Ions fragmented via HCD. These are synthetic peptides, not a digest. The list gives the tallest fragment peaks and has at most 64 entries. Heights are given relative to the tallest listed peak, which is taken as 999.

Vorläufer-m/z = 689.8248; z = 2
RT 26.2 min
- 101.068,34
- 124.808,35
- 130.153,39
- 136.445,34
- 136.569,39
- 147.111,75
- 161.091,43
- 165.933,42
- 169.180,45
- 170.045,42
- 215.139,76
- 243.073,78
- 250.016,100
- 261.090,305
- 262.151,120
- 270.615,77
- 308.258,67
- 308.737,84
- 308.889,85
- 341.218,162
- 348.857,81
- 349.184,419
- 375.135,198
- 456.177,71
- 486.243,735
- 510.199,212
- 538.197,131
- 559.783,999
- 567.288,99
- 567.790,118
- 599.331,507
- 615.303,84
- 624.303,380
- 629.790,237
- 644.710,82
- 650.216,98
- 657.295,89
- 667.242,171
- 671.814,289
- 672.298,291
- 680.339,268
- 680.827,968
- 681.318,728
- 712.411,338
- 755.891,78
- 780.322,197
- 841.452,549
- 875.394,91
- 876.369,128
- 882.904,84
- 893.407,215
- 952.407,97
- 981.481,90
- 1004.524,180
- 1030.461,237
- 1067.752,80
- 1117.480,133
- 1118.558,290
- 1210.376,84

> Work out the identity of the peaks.
y2 +SR (262.151) | y3 +S (349.184) | y4 +H (486.243) | y5 +I (599.331) | y6 +L (712.411) | y7 +E (841.452) | y8 +Y (1004.524) | y9 +N (1118.558) | y9(2+) (559.783) | y10(2+) +E (624.303) | b2 +ME (261.090) | b3 +N (375.135) | b4 +Y (538.197) | b5 +E (667.242) | b6 +L (780.322) | b7 +I (893.407) | b8 +H (1030.461) | y10-18(2+) (615.303) | b5-17 (650.216) | b7-18 (875.394) | a4 (510.199) | precursor-18(2+) (680.827) | precursor-17(2+) (681.318)

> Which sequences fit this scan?
1) MENYELIHSSR (0.99)